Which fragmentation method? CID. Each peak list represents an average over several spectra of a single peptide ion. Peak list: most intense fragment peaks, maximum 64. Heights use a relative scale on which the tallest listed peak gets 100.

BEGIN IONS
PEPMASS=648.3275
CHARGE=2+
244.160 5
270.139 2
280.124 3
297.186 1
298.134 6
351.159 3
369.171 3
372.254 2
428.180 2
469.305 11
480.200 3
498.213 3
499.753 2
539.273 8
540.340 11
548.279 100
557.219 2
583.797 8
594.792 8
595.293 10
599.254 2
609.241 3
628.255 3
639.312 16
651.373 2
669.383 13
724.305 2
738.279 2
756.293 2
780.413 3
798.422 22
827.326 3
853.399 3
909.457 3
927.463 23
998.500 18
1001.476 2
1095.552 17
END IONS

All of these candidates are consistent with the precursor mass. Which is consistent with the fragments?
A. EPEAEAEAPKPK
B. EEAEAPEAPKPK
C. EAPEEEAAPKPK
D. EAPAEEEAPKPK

Option: D; peptide: EAPAEEEAPKPK. Count the b and y ions that match: 8 for A, 8 for B, 12 for C and 17 for D.

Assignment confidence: confident
Peaks accounted for: 244.160 y2, 270.139 a3, 280.124 b3-H2O, 297.186 internal-APK, 298.134 b3, 351.159 b4-H2O, 369.171 b4, 372.254 y3, 469.305 y4, 480.200 b5-H2O, 498.213 b5, 499.753 y9++, 539.273 y10-H2O++, 540.340 y5, 548.279 y10++, 583.797 y11++, 609.241 b6-H2O, 639.312 precursor-H2O++, 651.373 y6-H2O, 669.383 y6, 738.279 b7-H2O, 756.293 b7, 780.413 y7-H2O, 798.422 y7, 827.326 b8, 909.457 y8-H2O, 927.463 y8, 998.500 y9, 1095.552 y10